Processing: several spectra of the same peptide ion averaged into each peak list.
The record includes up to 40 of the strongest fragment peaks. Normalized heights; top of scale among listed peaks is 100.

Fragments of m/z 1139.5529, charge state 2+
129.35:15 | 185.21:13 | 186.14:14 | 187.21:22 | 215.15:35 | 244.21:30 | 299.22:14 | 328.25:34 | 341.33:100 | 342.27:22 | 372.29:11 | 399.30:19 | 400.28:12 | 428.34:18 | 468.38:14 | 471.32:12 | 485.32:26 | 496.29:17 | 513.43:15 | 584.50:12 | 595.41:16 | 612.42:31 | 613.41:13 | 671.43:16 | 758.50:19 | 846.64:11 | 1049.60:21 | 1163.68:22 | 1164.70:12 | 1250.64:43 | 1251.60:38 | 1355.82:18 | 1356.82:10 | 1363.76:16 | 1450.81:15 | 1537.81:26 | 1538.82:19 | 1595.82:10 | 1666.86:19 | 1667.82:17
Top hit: DVLANVESSLSNGSFSWGSPPK 0.99
Modified residues: none | Monoisotopic mass: 2277.0913 Da | Bond coverage: 17 of 21
Identified fragments: {"a2": 187.21, "b2": 215.15, "y2": 244.21, "b3": 328.25, "y3": 341.33, "b4": 399.30, "y4": 428.34, "y5-17": 468.38, "y5": 485.32, "b5-17": 496.29, "b5": 513.43, "a6": 584.50, "b6-17": 595.41, "b6": 612.42, "b6 iso1": 613.41, "y6": 671.43, "y7": 758.50, "y10": 1049.60, "y11": 1163.68, "y11 iso1": 1164.70, "y12": 1250.64, "y12 iso1": 1251.60, "b14-18": 1355.82, "b14-18 iso1": 1356.82, "y13": 1363.76, "y14": 1450.81, "y15": 1537.81, "y15 iso1": 1538.82, "y16": 1666.86, "y16 iso1": 1667.82}

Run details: Sampled organism(s): Zea mays. Fragmentation | HCD. Low-resolution MS/MS; allow 0.5 m/z on fragment masses.